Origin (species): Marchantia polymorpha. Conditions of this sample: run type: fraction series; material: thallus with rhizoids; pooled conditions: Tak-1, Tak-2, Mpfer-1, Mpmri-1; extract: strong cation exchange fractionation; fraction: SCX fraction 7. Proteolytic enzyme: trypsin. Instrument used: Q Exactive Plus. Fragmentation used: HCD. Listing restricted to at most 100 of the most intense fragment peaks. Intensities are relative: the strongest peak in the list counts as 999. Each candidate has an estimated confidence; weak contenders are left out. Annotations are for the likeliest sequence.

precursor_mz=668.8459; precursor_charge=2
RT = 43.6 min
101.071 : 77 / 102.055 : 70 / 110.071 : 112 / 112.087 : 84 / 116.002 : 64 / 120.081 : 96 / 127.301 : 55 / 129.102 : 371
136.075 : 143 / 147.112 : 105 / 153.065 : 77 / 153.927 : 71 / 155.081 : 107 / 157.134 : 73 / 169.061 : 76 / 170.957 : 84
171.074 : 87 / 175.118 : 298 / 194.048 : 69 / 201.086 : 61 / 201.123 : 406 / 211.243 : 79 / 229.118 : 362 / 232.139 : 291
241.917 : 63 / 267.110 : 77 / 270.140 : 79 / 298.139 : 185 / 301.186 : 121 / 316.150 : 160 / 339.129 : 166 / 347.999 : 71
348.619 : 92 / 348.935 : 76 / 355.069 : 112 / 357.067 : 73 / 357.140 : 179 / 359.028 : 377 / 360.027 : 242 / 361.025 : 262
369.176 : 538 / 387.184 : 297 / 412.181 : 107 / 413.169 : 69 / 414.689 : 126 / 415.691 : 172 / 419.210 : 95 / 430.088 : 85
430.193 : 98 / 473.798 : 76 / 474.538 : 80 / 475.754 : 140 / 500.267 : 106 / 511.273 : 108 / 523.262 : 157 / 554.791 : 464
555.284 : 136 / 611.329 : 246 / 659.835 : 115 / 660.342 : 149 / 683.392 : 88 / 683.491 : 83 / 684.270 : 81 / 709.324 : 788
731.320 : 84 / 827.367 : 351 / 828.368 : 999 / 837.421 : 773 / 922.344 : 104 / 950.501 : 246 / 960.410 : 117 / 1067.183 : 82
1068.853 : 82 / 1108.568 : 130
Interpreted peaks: [(709.324, "y6"), (837.421, "y7"), (369.176, "b4-H2O"), (554.791, "y10++"), (201.123, "a2"), (229.118, "b2"), (175.118, "y1"), (387.184, "b4"), (950.501, "y8"), (611.329, "y11++"), (298.139, "b3-H2O"), (316.150, "b3"), (523.262, "y4"), (660.342, "p-H2O++ isotope"), (136.075, "imm Y"), (475.754, "y8++"), (1108.568, "y10"), (659.835, "p-H2O++"), (511.273, "y9++"), (500.267, "b5"), (419.210, "y7++"), (112.087, "imm R-NH3"), (101.071, "imm Q"), (102.055, "imm E")]
Best candidate: DLSAIKGEGQYR
Estimated probability: 0.99
Modifications: none; Precursor mass error: -0.8 ppm; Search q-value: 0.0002; Neutral mass: 1335.677 Da; Order not fixed by the main ion series: G7-E8, G9-Y11